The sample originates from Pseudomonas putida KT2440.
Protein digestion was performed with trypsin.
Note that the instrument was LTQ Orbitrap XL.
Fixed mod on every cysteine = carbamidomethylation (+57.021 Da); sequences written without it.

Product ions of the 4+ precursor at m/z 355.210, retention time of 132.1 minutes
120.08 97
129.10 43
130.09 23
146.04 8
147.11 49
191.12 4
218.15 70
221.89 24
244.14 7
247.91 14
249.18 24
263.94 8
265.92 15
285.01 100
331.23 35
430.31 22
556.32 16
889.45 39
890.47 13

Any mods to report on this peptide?
No reportable modification.

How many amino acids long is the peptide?
A total of 13 residues.

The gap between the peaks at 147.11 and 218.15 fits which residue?
Gap 71.04: alanine (A), residue mass 71.04.

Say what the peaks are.
120.08 F immonium; 129.10 y1-H2O+; 130.09 y1-NH3+; 147.11 y1+; 218.15 y2+; 244.14 b2+; 331.23 y3+; 430.31 y4+; 556.32 b5+; 889.45 b8+

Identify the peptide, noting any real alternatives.
SRLQAFEGVVIAK (confidence 99%)

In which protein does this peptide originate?
Large ribosomal subunit protein bL19 (rplS, Q88MV3), residues 39 to 51.